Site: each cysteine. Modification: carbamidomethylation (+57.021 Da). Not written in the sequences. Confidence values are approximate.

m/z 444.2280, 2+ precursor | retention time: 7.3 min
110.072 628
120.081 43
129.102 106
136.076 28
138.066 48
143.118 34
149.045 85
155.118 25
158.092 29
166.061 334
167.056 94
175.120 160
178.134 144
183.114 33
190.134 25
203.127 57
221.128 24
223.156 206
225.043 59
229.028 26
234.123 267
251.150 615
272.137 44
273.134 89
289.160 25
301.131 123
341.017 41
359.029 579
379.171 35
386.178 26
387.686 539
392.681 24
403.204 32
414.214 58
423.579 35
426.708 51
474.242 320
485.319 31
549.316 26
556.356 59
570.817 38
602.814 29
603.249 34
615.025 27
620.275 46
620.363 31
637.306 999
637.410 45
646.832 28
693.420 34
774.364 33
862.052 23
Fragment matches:
m/z 110.072: immonium H
m/z 136.076: immonium Y
m/z 158.092: y1-NH3+
m/z 175.120: y1+
m/z 223.156: a2+
m/z 234.123: b4-H2O++
m/z 251.150: b2+
m/z 272.137: y2-NH3+
m/z 273.134: int HY-CO
m/z 289.160: y2+
m/z 301.131: int HY
m/z 379.171: y6-NH3++
m/z 386.178: y3-NH3+
m/z 387.686: y6++
m/z 403.204: y3+
m/z 414.214: b3+
m/z 474.242: y4+
m/z 620.275: y5-NH3+
m/z 637.306: y5+
m/z 774.364: y6+
Leading candidate: LHYANNR
Estimated confidence: firm, 99%
Modified residues: none
Calculated monoisotopic mass: 886.4409 Da
Mass error: +0.6 ppm
Matched intensity: 65%
Cleavages seen: 6 of 6
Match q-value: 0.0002
Neutral mass: 886.441 Da
Order not shown by the fragments: none

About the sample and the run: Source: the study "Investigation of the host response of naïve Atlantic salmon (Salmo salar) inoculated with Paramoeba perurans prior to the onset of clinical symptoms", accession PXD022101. organism=Salmo salar. Sample details: material: blood serum. Digestion was done with trypsin. Measured on Q Exactive (HCD).